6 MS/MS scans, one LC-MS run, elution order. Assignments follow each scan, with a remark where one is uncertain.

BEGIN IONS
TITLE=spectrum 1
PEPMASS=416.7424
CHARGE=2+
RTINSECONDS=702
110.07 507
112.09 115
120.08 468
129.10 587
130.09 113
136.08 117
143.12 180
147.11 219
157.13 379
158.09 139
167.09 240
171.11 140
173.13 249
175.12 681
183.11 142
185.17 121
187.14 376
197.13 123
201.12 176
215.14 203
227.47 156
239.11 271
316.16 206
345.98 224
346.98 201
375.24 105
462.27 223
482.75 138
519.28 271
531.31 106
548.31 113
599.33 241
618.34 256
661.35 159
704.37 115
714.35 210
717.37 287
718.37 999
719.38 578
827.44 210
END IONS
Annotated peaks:
y1-H2O 129.10
y1-NH3 130.09
y1 147.11
a2 187.14
b2-H2O 197.13
b2 215.14
y5 519.28
y6 618.34
y7 719.38
Interpretation: ITVTPSSK - medium, 75%

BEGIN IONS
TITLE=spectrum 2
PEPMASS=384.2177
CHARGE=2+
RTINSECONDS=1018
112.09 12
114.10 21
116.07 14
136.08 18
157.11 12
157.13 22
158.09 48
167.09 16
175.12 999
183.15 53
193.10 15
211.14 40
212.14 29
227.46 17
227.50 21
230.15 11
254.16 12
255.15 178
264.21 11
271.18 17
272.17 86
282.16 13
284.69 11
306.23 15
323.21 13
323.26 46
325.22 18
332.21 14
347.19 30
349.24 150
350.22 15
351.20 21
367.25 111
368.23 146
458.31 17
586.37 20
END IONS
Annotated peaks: none
Interpretation: unknown

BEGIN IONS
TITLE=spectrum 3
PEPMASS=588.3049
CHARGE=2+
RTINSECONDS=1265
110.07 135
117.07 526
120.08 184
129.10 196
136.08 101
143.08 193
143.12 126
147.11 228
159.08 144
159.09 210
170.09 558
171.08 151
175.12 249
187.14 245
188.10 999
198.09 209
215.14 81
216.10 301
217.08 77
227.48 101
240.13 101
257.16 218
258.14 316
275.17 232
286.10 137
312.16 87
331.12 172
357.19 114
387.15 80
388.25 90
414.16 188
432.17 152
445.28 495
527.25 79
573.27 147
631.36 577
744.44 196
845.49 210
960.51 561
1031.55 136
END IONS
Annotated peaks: none
Interpretation: not identified

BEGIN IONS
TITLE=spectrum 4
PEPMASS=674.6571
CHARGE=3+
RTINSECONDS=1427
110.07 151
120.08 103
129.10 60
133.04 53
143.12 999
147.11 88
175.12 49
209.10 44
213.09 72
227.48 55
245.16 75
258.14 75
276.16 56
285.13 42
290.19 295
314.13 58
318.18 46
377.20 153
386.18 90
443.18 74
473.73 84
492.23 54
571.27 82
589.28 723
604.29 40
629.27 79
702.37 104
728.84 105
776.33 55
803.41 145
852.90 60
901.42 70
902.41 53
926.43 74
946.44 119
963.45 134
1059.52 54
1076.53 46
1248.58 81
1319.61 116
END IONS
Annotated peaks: none
Interpretation: unknown

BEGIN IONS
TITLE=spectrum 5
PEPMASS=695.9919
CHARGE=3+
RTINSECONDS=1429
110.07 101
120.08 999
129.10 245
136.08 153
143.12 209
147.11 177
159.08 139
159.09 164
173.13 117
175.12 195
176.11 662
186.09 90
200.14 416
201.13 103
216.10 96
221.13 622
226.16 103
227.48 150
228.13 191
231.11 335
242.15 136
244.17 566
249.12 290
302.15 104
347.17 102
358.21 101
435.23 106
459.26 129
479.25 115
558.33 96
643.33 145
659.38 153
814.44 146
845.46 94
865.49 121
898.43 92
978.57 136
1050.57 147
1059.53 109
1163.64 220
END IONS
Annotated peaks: none
Interpretation: no reliable match

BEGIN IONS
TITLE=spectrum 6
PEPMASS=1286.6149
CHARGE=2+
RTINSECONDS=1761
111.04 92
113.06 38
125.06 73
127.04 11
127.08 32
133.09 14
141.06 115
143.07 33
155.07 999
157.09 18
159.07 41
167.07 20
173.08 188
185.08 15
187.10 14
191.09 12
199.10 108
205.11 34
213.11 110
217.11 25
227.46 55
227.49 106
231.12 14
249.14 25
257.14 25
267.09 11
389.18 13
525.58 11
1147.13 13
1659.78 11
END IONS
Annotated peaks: none
Interpretation: unidentified

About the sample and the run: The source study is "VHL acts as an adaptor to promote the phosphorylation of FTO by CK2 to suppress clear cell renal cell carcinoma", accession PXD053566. The origin of the sample is Homo sapiens. The study asks how loss of the VHL E3 ligase drives clear cell renal cell carcinoma, and proposes that VHL binds the m6A demethylase FTO and acts as an adaptor for CK2 phosphorylation of FTO. Two proteomics runs are deposited, likely from interaction or phosphorylation analysis of cultured cells. Peptides separated by nano-LC and analysed on a Q Exactive HF-X with nanospray ESI; full scan m/z 350-1500 at 60000 resolution, top-40 HCD MS/MS at 15000 resolution, NCE 27%. Peptides were generated by digestion with trypsin. Fragment ions were generated by HCD.